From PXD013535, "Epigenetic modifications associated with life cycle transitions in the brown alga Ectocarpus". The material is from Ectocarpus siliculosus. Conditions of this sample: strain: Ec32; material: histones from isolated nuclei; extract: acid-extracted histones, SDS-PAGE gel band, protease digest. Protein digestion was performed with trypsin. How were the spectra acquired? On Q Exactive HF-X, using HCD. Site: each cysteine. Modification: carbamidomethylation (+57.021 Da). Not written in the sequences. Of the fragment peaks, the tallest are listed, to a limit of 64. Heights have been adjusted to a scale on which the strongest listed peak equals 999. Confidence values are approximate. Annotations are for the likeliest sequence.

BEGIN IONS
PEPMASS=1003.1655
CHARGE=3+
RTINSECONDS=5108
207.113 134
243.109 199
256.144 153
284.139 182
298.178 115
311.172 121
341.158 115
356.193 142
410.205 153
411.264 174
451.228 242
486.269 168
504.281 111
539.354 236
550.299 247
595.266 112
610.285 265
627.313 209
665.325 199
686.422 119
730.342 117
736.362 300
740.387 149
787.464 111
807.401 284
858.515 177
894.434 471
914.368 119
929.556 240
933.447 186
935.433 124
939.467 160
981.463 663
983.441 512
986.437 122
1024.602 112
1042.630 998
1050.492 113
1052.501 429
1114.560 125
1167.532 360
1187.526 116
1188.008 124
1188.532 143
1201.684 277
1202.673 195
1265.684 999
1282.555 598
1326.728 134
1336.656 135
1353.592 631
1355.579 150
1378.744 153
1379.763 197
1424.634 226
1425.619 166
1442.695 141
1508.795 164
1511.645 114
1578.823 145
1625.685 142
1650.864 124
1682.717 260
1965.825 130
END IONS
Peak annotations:
1042.63 b10+
981.46 y9+
1353.59 y13+
1282.56 y12+
983.44 y20++
894.43 y8+
1052.50 y10+
1167.53 y11+
736.36 y6+
807.40 y7+
1682.72 y18+
550.30 y4+
451.23 y3+
929.56 b9+
1424.63 y14+
665.33 y5+
284.14 internal PW
411.26 internal PSIL
486.27 b5-H2O+
256.14 internal PW-CO
1625.69 y17+
298.18 internal PSI
1511.65 y15+
504.28 b5+
Best match: ALATFKPSILPWGGGSAADDASSAADVFER (near certain, 99%)
Elemental formula: C134H203N35O44; Intensity explained: 53%; Bonds covered: 18 of 29; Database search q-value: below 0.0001; Species: Ectocarpus siliculosus; Precursor neutral mass: 3006.475 Da; Order taken from the database: A1-F5, K6-I9, P11-W12, F28-R30
Probable second peptide in the scan: ANGLAAEIPEDLYM[Oxidation]LIKK, charge 2, m/z 1003.04; its peaks: b3+ 243.11, b4+ 356.19, b7+ 627.31, y10+ 1265.68